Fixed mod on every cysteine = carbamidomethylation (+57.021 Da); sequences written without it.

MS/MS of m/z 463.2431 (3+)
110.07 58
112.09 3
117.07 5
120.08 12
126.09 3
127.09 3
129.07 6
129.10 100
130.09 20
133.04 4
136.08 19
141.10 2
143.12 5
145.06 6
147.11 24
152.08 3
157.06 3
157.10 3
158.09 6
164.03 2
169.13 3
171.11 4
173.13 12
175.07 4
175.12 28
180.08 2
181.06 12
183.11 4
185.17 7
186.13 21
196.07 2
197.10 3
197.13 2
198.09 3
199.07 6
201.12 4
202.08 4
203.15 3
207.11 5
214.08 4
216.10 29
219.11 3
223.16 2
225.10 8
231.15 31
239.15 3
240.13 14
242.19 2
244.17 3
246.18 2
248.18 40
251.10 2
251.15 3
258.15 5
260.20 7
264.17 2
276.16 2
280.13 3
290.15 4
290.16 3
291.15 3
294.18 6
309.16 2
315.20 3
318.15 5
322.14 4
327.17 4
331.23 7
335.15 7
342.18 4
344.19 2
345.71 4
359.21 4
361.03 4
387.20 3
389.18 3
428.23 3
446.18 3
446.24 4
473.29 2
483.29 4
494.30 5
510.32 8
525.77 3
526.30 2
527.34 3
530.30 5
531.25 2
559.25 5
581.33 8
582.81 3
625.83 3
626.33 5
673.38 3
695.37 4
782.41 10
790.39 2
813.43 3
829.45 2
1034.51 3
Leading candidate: HSLGSSEYPVRR, probability 99%
Chemical formula: C59H94N20O19; Calculated mass: 1386.7004 Da; Precursor error: +5.1 ppm; Matched intensity: 21%; Backbone bonds with an ion: 6 of 11; Protein match: Galactokinase (Galk1, Q9R0N0); Observed mass: 1386.707 Da; Residues whose order the peaks leave open: G4-E7, P9-R11
Identified fragments:
mz,ion
110.07,immonium H
175.12,y1+
136.08,immonium Y
510.32,y4-NH3+
225.10,b2+
158.09,y1-NH3+
626.33,y11++ 13C
345.71,y5++
625.83,y11++
527.34,y4+
112.09,immonium R-NH3
197.10,a2+
525.77,y9++
673.38,y5-NH3+
264.17,y4++

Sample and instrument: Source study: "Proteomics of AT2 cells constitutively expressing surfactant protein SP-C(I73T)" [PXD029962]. The biological source of the sample is Mus musculus. Digestion of the proteins employed trypsin. MS2 spectra: HCD, acquired on Q Exactive HF.